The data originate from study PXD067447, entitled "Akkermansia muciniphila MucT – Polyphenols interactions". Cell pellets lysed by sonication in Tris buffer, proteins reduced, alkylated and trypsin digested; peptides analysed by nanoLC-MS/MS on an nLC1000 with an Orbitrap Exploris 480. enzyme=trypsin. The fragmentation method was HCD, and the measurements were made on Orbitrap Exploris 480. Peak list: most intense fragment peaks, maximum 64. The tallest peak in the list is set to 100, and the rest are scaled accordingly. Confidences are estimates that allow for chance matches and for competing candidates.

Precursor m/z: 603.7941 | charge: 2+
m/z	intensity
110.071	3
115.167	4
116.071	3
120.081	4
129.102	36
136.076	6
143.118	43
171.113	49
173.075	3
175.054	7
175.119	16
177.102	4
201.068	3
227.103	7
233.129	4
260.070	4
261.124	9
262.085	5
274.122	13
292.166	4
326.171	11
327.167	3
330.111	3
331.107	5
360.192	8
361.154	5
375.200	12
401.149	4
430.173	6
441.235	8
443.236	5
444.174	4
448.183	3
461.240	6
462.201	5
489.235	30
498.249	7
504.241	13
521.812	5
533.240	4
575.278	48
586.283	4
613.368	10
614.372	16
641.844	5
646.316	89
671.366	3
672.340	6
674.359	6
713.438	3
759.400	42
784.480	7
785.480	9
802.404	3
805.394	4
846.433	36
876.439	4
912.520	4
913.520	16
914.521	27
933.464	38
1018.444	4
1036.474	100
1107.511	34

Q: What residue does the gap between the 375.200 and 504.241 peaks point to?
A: A gap of 129.041 fits glutamate (E), residue mass 129.043.

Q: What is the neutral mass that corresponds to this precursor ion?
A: Applying (m/z − 1.00728) × 2 yields 1205.574 Da.

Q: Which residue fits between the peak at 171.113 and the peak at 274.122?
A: The distance between the peaks is 103.009, which fits the residue mass of cysteine (C), 103.009.

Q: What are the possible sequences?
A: VACSSLAAEAER [99%]

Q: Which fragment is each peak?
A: 143.118 is a2 | 171.113 is b2 | 175.054 is int(AC) | 175.119 is y1 | 262.085 is int(ACS) | 274.122 is b3 | 361.154 is b4 | 375.200 is y3 | 430.173 is b5-H2O | 448.183 is b5 | 504.241 is y4 | 575.278 is y5 | 646.316 is y6 | 759.400 is y7 | 846.433 is y8 | 933.464 is y9 | 1036.474 is y10 | 1107.511 is y11

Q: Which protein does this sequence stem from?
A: Metal dependent phosphohydrolase (Amuc_0937, B2UQN4), residues 247 to 258.